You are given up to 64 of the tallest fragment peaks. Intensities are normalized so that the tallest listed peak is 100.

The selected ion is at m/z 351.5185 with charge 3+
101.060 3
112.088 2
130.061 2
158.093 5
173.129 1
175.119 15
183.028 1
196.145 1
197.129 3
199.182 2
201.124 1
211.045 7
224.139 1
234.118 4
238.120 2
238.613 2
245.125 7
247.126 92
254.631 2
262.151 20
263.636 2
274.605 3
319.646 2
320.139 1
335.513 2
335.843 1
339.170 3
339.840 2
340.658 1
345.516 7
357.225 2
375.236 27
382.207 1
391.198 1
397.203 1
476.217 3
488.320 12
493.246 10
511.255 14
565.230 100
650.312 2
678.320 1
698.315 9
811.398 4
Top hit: QLIGDILSR with a calcium ion in place of two protons (+37.947 Da) (unlocalised)
Confidence in the match: 90%
Protein's organism: Bacillus subtilis
Observed mass: 1051.534 Da
Ions assigned: imm. R-NH3 at 112.088 | y1-NH3+ at 158.093 | int. LS-CO at 173.129 | y1+ at 175.119 | int. LS at 201.124 | b2-H2O+ at 224.139 | y2-NH3+ at 245.125 | y2+ at 262.151 | y6-H2O++ at 340.658 | precursor-H2O+++ at 345.516 | y3-H2O+ at 357.225 | y3+ at 375.236 | y7-H2O++ at 397.203 | y4+ at 488.320 | b5+ at 565.230 | b6+ at 678.320 | y6+ at 698.315 | y7+ at 811.398

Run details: The sample under study is from Bacillus subtilis subsp. subtilis str. 168. Cleavage enzyme: trypsin. Instrument for these spectra: Q Exactive.